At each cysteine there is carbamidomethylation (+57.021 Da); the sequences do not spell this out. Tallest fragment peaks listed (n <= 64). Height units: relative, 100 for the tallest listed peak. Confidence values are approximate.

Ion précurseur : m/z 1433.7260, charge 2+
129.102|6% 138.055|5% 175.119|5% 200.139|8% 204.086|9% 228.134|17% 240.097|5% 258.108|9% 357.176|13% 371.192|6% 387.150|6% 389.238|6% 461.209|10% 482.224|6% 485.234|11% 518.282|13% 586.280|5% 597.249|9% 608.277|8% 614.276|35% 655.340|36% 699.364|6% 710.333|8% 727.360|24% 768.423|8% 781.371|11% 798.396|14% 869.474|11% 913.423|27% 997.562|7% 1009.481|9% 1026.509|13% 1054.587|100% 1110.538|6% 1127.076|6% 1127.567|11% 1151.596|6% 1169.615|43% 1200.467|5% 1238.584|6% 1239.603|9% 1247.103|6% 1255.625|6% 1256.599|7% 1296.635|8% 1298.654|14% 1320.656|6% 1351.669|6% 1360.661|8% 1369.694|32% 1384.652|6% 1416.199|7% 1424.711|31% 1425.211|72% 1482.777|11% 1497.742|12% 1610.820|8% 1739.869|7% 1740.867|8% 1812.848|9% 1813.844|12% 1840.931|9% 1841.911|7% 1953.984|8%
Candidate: NLEQEIADLTEQIAEN[Deamidated]GKTIHELEK
Assignment confidence: high
Also possible: n/a
Modified residues: deamidation on N16; Molecular formula: C122H200N32O47; Explained intensity: 86%; Species: Homo sapiens; Precursor neutral mass: 2865.437 Da; Residues the ladder does not order: N1-L2, L23-E24
Marked peaks:
| m/z | ion |
|---|---|
| 129.102 | y1-H2O |
| 200.139 | a2 |
| 228.134 | b2 |
| 240.097 | EQ-H2O internal |
| 258.108 | EQ internal |
| 357.176 | b3 |
| 371.192 | LEQ internal |
| 387.150 | EQE internal |
| 389.238 | y3 |
| 485.234 | b4 |
| 518.282 | y4 |
| 586.280 | a5 |
| 597.249 | b5-NH3 |
| 614.276 | b5 |
| 655.340 | y5 |
| 699.364 | a6 |
| 710.333 | b6-NH3 |
| 727.360 | b6 |
| 768.423 | y6 |
| 781.371 | b7-NH3 |
| 798.396 | b7 |
| 869.474 | y7 |
| 913.423 | b8 |
| 997.562 | y8 |
| 1009.481 | b9-NH3 |
| 1026.509 | b9 |
| 1054.587 | y9 |
| 1110.538 | b10-NH3 |
| 1127.076 | y20++ |
| 1151.596 | y10-H2O |
| 1169.615 | y10 |
| 1238.584 | b11-H2O |
| 1239.603 | b22++ |
| 1255.625 | y22++ |
| 1256.599 | b11 |
| 1298.654 | y11 |
| 1360.661 | b24++ |
| 1369.694 | y12 |
| 1384.652 | b12 |
| 1424.711 | precursor-H2O++ |
| 1425.211 | precursor-NH3++ |
| 1482.777 | y13 |
| 1497.742 | b13 |
| 1739.869 | y15 |
| 1740.867 | y15 13C |
| 1812.848 | b16 |
| 1813.844 | b16 13C |
| 1840.931 | y16 |

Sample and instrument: In terms of species, the sample is from Homo sapiens. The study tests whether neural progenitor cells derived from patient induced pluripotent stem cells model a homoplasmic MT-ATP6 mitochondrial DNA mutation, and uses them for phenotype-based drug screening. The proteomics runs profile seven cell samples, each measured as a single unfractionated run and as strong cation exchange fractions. Sample details: method: strong cation exchange fractionation; extract: strong cation exchange peptide fraction; fraction: SCX fraction 5. For digestion, trypsin was used. The peptide ions were fragmented by HCD.